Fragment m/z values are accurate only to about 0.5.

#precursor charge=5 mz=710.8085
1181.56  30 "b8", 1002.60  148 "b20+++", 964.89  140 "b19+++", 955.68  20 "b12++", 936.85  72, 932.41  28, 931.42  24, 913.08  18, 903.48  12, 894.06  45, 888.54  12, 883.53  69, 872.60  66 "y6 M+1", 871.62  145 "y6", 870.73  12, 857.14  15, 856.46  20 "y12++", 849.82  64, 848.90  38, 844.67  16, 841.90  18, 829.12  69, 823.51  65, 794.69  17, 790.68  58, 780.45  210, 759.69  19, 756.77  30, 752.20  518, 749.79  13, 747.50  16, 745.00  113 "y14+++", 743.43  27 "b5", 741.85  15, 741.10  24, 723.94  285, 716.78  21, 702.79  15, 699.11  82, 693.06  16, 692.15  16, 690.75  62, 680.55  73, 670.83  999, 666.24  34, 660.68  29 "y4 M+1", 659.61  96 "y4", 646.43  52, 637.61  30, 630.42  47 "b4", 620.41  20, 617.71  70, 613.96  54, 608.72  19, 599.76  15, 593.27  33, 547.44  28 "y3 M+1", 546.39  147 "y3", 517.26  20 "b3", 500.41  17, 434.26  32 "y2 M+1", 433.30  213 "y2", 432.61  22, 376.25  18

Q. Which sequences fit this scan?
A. (tmt)-TGELLC(cam)YDHYK(tmt)AEAK(tmt)PDIVLLGK(tmt) (very high)

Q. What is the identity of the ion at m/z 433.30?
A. That peak, m/z 433.30, is y2: the last 2 residues (GK), charge 1+.

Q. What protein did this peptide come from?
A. Ornithine aminotransferase (CAR2, P07991), residues 250 to 272.

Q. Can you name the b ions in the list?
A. b3, b4, b5, b8, b12, b19 and b20.

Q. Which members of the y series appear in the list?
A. y2, y3, y4, y6, y12 and y14.